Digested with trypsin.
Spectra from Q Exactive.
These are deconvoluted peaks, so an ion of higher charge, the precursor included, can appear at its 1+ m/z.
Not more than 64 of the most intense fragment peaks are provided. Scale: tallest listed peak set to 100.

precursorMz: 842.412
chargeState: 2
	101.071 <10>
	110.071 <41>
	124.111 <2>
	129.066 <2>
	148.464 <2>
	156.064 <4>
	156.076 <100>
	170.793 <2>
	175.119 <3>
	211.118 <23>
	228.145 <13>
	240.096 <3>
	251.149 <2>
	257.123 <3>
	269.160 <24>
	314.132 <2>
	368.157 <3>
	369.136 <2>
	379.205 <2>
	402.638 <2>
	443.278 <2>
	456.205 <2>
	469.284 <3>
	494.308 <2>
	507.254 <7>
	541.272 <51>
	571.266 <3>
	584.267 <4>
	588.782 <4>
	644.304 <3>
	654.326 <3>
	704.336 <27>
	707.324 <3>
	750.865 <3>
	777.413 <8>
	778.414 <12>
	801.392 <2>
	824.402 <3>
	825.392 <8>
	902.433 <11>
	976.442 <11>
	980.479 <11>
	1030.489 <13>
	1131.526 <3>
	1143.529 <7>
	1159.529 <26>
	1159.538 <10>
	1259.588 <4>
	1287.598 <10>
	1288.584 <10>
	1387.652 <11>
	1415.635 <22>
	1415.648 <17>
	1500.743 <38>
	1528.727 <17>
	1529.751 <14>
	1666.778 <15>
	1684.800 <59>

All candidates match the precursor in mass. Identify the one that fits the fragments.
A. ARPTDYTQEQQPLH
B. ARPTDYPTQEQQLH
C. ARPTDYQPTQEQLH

Option B.

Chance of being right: 99%
Identified fragments: 101.071 = imm Q, 110.071 = imm H, 156.076 = y1, 211.118 = b2-NH3, 228.145 = b2, 251.149 = y2-H2O, 257.123 = int(QQ), 269.160 = y2, 314.132 = int(PTD), 379.205 = y3-H2O, 456.205 = int(PTQE), 541.272 = b5, 571.266 = b10-H2O++, 584.267 = int(PTQEQ), 644.304 = b11++, 654.326 = y5, 704.336 = b6, 801.392 = b7, 902.433 = b8, 980.479 = y8, 1030.489 = b9, 1143.529 = y9, 1159.538 = b10, 1287.598 = b11, 1387.652 = a12, 1415.648 = b12, 1500.743 = a13, 1528.727 = b13